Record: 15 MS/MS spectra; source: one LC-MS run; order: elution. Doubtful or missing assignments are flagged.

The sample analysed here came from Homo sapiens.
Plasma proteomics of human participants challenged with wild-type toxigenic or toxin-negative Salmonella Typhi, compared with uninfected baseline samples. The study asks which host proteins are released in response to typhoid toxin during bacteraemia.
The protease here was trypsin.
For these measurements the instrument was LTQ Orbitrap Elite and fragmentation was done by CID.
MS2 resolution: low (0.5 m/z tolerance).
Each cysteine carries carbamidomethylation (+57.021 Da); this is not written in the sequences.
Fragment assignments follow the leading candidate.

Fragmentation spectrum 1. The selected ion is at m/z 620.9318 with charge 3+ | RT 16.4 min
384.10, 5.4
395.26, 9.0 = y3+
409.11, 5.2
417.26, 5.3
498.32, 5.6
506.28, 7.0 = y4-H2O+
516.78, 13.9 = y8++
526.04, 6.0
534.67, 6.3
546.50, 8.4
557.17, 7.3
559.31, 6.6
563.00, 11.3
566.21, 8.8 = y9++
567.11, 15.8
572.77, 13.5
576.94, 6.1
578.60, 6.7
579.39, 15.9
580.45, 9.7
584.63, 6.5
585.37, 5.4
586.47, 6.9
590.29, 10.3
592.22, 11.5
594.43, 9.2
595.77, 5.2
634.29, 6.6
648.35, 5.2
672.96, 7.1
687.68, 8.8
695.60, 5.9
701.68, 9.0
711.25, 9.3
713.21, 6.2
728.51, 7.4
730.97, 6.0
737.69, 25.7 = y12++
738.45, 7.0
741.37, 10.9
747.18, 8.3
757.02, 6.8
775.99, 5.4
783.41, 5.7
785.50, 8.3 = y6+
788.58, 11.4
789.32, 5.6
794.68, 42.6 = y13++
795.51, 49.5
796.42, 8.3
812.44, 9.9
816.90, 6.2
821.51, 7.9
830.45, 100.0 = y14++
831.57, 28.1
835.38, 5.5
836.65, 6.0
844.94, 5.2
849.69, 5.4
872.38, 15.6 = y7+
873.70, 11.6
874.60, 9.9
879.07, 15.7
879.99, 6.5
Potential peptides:
1. NSADN[+0.9840]KVVCSCTEGYR (confidence 95%)
Elemental formula: C73H117N23O30S2 | Monoisotopic mass: 1859.7778 Da | Backbone bonds with an ion: 8 of 15 | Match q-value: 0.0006 | Order not fixed by the main ion series: N1-S2, N5-V7, C11-E13, G14-R16

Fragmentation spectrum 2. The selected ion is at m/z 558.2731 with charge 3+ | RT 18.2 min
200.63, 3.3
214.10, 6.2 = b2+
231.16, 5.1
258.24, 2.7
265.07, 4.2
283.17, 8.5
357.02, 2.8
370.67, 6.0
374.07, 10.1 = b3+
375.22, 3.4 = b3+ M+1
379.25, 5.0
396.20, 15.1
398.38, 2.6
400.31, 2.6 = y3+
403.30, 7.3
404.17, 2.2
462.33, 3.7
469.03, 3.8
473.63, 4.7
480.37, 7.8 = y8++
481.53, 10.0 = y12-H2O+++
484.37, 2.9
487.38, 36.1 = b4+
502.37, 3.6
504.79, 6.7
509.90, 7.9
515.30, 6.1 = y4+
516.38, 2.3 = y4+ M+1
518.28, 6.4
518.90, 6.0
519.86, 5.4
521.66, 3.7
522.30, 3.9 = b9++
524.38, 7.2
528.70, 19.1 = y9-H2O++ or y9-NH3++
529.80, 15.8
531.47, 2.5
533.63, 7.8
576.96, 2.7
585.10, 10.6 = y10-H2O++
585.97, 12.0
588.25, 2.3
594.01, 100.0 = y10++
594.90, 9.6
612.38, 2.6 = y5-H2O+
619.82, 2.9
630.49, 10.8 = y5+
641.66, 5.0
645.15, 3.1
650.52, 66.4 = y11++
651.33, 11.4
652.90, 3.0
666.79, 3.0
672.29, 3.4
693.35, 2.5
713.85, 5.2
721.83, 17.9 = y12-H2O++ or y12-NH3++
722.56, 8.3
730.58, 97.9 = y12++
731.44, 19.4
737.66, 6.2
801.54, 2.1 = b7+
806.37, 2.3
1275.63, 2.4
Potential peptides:
1. [+27.9949]-GQCIINSNKDDRPK (confidence 90%)
Elemental formula: C67H113N23O25S | Monoisotopic mass: 1671.7999 Da | Backbone bonds with an ion: 8 of 13 | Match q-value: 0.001 | Order not fixed by the main ion series: G1-Q2, I5-N6, N8-K9, R12-K14

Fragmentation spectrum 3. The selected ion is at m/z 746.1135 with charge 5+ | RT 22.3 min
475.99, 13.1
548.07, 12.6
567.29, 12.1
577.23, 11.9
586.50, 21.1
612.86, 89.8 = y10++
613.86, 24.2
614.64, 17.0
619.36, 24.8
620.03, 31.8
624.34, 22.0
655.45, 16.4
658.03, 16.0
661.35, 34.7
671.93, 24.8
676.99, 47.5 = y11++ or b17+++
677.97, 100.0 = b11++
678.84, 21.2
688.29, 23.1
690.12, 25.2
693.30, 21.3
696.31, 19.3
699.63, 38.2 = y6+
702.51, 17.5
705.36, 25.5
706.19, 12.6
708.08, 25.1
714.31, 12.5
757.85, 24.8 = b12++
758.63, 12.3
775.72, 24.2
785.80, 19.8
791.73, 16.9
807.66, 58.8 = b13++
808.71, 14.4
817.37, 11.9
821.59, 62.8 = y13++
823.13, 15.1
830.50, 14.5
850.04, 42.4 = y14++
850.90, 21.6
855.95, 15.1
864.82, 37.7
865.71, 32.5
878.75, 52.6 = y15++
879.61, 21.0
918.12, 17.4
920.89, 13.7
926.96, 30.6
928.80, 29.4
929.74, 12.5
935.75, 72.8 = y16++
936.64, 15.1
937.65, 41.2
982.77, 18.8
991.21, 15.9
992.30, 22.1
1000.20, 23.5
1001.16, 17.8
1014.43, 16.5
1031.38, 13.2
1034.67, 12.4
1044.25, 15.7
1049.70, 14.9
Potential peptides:
1. NCETHKDDQLICVNEN[+0.9840]GGCEQYCSDHTGTKR (confidence 45%)
2. NCETHKDDQLICVNENGGCEQ[+0.9840]YCSDHTGTKR (confidence 10%)
3. NCETHKDDQLICVN[+0.9840]ENGGCEQYCSDHTGTKR (confidence 5%)

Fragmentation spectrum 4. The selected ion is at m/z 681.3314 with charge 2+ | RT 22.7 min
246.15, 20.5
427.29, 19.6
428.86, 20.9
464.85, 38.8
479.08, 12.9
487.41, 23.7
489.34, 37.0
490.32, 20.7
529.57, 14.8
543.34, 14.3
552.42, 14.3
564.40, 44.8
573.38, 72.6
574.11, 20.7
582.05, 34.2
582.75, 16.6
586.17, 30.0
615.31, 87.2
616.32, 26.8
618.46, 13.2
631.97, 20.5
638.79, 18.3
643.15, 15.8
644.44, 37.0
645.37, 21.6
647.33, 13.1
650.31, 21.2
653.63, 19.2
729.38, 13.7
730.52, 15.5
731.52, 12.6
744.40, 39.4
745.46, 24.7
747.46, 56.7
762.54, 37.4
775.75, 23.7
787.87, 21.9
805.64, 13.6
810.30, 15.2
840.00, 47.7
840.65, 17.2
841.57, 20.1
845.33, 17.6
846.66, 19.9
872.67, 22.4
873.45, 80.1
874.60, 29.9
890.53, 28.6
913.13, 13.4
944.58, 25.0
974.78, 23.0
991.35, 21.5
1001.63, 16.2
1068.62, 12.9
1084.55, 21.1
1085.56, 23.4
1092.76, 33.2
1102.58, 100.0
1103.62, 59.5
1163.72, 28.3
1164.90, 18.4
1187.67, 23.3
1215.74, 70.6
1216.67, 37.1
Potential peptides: unidentified

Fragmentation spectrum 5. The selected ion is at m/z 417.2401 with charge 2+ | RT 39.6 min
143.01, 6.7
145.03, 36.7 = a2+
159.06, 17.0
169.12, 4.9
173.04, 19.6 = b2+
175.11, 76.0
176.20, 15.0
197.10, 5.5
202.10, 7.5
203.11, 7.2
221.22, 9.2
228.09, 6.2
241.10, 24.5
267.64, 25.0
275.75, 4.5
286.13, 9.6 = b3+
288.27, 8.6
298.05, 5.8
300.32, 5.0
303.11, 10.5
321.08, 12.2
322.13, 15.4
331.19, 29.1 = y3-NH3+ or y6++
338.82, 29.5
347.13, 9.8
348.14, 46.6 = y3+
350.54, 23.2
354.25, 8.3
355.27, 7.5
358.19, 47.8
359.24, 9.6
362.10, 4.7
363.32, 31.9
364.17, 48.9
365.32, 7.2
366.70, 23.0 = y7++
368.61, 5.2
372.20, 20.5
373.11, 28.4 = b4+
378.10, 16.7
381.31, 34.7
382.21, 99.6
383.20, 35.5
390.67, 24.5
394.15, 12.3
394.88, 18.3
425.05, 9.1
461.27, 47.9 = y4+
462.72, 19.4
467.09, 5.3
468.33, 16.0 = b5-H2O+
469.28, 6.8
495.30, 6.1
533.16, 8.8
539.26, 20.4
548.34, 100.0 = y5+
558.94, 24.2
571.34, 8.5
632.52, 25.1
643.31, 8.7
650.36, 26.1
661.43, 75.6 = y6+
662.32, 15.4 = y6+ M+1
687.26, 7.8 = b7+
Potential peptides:
1. TALSLSNK (confidence 99%)
Elemental formula: C35H64N10O13 | Monoisotopic mass: 832.4654 Da | Backbone bonds with an ion: 6 of 7 | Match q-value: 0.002 | Peptide ends: one end was not made by the enzyme | Order not fixed by the main ion series: S6-N7

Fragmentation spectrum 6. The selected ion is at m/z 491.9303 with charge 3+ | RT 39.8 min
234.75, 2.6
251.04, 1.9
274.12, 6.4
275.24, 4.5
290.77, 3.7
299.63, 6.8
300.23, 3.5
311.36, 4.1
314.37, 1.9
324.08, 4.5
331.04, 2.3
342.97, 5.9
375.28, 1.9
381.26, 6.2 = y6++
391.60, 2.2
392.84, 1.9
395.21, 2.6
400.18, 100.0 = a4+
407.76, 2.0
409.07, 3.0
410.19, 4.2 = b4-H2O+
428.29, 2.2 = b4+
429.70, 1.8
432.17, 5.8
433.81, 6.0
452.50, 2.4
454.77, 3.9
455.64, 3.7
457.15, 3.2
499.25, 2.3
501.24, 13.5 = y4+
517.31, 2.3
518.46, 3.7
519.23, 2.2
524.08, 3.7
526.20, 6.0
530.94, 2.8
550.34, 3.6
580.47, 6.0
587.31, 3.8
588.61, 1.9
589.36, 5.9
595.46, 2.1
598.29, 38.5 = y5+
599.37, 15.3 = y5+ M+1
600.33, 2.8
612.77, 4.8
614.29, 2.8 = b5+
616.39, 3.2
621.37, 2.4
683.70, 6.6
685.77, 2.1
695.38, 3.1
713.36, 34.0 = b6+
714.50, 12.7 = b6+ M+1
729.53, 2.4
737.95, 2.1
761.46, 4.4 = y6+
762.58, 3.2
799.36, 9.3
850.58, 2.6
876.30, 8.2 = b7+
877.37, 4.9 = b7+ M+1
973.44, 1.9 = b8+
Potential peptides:
1. [+27.9949]-GDKVWVYPPEKK (confidence 60%)

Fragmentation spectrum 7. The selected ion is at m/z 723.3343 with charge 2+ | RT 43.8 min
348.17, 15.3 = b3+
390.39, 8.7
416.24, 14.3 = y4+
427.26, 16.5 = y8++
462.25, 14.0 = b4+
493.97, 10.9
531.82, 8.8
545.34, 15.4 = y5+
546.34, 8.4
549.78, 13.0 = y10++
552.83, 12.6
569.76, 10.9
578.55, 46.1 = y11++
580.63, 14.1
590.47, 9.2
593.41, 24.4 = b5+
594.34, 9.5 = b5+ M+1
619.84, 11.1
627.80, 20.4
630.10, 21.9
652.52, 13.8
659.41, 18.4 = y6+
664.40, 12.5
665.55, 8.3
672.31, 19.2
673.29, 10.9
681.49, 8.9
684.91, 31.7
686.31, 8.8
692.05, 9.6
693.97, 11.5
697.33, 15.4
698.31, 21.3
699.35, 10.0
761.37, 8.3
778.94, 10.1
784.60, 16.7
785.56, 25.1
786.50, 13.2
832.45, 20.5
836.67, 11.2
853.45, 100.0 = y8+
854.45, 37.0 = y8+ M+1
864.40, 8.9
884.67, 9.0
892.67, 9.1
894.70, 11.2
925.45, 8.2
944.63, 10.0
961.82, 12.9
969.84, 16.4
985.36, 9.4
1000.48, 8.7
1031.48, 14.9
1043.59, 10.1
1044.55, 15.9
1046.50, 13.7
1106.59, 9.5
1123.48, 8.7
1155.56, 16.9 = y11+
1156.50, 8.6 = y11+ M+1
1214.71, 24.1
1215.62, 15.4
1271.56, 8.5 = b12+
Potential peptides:
1. [+27.9949]-YVGNMHGNEALGR (confidence 90%)
Elemental formula: C60H92N20O20S | Monoisotopic mass: 1444.6517 Da | Backbone bonds with an ion: 8 of 12 | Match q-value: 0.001 | Order not fixed by the main ion series: Y1-V2, H6-G7, A10-G12

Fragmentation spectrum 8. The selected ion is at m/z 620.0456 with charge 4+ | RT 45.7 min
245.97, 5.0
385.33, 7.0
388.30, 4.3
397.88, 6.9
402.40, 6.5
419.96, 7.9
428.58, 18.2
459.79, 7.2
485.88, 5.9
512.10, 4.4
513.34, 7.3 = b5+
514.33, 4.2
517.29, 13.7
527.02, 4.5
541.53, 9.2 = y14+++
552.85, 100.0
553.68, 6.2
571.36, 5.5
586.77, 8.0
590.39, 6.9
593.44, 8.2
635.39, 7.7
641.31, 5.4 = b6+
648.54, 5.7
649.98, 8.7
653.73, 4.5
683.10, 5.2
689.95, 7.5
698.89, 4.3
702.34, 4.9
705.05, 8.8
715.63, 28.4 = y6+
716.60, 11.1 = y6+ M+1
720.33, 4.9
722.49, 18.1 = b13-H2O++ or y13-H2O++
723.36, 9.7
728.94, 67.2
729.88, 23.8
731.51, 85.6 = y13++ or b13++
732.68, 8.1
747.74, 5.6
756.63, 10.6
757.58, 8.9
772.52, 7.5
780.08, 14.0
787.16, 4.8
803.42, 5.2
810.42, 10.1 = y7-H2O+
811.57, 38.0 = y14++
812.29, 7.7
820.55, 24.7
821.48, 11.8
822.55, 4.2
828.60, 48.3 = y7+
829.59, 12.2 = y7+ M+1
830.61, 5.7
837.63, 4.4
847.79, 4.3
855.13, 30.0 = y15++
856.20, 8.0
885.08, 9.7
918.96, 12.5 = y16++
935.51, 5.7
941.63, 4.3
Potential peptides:
1. PTVSQQQSCPTCSTSLLNGHFK (confidence 90%)
Elemental formula: C103H165N31O36S2 | Monoisotopic mass: 2476.1475 Da | Backbone bonds with an ion: 6 of 21 | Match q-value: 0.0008 | Order not fixed by the main ion series: P1-Q5, C9-S15, L17-K22

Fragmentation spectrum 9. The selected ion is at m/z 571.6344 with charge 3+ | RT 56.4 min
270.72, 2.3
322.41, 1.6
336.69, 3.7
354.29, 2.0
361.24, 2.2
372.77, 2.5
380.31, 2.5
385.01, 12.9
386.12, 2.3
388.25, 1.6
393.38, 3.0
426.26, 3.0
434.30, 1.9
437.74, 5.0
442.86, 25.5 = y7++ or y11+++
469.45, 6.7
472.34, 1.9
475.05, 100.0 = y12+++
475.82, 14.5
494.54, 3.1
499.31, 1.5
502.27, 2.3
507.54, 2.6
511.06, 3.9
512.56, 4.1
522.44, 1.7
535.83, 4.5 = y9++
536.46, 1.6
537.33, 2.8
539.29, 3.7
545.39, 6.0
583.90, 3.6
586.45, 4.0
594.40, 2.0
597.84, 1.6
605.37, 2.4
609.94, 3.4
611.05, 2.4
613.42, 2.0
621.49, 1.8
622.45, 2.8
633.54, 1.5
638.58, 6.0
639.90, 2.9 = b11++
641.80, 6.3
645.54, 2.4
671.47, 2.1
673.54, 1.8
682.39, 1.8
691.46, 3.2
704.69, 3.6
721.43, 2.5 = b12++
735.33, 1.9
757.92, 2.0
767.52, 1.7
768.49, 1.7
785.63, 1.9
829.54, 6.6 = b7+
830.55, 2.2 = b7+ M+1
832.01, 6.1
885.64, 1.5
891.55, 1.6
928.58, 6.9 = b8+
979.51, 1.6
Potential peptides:
1. [+27.9949]-FDPVRGEVPPRYPR (confidence 80%)

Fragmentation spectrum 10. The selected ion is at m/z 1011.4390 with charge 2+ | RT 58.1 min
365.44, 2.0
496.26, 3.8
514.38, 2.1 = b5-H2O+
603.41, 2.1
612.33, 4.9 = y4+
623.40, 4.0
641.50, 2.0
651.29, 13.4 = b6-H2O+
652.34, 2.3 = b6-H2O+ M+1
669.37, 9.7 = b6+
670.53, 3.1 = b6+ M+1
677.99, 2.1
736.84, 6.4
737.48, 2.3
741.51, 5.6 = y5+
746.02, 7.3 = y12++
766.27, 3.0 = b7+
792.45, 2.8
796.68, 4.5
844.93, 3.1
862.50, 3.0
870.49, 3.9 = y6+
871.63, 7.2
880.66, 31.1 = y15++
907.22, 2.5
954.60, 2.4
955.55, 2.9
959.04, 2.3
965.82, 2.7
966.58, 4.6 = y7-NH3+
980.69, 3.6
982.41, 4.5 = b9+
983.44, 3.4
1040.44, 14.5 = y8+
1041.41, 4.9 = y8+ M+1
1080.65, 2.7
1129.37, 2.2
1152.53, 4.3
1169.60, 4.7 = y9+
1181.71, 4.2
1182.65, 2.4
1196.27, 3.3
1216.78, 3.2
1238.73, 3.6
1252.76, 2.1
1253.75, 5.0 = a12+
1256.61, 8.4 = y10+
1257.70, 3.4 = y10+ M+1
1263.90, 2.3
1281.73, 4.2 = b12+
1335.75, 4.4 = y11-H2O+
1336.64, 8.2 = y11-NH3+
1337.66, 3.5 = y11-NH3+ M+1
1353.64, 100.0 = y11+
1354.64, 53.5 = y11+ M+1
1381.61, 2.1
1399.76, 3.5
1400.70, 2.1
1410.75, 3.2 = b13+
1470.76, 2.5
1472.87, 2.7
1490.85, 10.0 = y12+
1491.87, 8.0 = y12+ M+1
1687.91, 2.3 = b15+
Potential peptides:
1. [+27.9949]-FSPATHPSEGLEENYCR (confidence 70%)
2. FS[+27.9949]PATHPSEGLEENYCR (confidence 15%)

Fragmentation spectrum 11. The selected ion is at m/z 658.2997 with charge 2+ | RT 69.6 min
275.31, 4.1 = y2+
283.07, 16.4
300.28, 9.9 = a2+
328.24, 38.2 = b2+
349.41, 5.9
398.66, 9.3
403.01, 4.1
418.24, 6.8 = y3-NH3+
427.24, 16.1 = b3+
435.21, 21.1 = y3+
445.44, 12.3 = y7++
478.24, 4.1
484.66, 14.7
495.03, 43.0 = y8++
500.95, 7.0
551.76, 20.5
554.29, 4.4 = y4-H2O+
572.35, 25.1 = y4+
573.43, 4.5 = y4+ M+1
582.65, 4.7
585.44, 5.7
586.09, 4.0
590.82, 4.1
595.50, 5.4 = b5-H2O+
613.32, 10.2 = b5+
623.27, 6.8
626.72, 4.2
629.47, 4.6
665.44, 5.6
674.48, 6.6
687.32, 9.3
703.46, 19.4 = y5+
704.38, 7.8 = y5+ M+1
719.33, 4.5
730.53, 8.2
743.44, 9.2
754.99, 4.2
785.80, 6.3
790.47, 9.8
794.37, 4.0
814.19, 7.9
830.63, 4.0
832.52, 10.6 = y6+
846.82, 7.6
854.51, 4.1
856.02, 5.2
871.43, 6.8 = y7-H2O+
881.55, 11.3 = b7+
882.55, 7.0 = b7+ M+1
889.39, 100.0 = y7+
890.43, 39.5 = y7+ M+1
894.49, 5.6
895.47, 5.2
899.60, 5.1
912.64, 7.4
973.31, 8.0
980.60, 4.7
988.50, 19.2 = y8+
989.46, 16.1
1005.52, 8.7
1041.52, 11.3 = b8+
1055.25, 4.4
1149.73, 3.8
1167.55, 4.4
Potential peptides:
1. [+27.9949]-WLVGEMHCQK (confidence 90%)
Elemental formula: C57H86N16O16S2 | Monoisotopic mass: 1314.5849 Da | Backbone bonds with an ion: 7 of 9 | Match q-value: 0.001 | Order not fixed by the main ion series: W1-L2, Q9-K10

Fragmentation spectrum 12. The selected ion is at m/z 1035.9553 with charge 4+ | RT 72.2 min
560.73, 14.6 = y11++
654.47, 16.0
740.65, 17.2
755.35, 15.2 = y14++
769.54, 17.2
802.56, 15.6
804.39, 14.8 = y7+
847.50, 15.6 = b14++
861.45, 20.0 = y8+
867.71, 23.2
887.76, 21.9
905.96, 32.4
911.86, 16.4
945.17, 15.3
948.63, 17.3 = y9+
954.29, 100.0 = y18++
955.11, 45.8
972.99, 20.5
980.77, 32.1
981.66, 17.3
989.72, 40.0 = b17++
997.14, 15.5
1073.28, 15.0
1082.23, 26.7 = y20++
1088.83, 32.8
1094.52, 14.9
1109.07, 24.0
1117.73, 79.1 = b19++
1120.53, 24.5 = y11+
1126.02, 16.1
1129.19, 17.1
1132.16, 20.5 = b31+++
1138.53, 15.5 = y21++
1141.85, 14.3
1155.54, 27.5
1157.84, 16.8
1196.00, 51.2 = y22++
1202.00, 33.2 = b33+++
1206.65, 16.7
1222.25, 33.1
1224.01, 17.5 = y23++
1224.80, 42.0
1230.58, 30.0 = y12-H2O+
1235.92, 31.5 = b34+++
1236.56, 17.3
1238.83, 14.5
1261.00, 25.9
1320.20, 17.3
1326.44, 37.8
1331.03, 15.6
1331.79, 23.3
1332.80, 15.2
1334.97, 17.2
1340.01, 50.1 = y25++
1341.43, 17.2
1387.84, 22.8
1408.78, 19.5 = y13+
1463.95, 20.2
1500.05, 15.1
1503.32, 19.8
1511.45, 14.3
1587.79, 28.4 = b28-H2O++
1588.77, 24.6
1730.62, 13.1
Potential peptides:
1. QLYDHMIDDSMICAGNLQKPGQDTCQGDSGGPLTCEK isolated at M+1 (confidence 80%)

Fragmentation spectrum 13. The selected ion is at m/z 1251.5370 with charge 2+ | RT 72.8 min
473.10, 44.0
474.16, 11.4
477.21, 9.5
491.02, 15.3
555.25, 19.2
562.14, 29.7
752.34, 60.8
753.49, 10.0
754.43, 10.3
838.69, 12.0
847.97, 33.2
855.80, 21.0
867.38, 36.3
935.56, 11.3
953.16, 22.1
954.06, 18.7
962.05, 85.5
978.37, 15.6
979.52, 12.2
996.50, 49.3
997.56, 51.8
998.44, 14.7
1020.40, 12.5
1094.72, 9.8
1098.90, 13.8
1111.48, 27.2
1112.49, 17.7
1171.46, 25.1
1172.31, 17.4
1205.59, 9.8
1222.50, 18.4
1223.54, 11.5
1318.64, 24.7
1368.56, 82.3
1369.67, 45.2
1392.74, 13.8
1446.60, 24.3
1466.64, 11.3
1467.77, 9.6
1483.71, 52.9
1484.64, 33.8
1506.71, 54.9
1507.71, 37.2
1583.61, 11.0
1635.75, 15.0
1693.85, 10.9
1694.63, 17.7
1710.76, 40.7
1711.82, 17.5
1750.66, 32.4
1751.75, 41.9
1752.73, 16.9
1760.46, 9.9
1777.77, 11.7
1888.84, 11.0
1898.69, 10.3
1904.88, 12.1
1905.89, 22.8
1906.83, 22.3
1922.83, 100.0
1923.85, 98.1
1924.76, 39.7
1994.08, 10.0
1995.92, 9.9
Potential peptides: unidentified

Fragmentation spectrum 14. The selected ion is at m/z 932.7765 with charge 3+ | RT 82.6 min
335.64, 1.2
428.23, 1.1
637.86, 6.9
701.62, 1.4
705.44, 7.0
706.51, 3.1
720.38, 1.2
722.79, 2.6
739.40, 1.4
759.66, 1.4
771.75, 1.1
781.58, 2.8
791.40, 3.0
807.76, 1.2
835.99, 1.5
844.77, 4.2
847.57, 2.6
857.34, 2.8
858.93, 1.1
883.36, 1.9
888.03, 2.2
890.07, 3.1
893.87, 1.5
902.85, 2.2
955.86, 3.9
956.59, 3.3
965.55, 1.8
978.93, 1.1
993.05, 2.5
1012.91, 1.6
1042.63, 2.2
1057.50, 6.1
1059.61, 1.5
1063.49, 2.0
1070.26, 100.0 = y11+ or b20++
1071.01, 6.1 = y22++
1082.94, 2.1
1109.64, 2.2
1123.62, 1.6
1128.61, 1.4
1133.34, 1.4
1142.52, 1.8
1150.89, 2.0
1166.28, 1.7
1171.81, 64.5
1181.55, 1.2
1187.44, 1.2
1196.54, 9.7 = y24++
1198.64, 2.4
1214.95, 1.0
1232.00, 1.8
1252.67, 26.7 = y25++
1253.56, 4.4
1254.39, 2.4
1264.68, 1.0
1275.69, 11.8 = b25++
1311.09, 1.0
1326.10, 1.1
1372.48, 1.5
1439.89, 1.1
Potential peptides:
1. CMLHNFGGNHGLFGALEAVNGGPEAAR (confidence 75%)

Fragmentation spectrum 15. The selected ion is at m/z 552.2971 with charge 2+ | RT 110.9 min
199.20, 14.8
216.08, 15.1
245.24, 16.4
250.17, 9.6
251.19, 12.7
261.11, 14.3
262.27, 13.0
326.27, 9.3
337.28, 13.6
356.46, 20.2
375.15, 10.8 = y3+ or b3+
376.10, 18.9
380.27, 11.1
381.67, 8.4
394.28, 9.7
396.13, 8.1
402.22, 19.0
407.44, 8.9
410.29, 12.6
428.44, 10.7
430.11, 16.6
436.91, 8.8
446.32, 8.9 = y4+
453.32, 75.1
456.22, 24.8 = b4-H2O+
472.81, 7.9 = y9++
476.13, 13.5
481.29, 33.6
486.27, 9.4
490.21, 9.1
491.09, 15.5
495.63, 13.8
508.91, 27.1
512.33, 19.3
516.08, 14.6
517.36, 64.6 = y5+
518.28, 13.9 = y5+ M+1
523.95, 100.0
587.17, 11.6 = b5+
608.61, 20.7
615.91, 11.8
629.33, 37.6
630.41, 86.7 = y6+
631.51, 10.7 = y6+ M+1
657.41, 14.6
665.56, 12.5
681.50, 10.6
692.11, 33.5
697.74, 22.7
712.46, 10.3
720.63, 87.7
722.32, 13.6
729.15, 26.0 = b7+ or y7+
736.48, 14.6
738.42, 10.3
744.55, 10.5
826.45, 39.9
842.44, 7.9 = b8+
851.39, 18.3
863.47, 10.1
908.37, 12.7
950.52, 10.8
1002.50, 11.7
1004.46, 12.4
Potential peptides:
1. [+27.9949]-MNTVIAALSR (confidence 85%)
Elemental formula: C46H82N14O15S | Monoisotopic mass: 1102.5805 Da | Backbone bonds with an ion: 5 of 9 | Order not fixed by the main ion series: N2-V4, A7-L8, S9-R10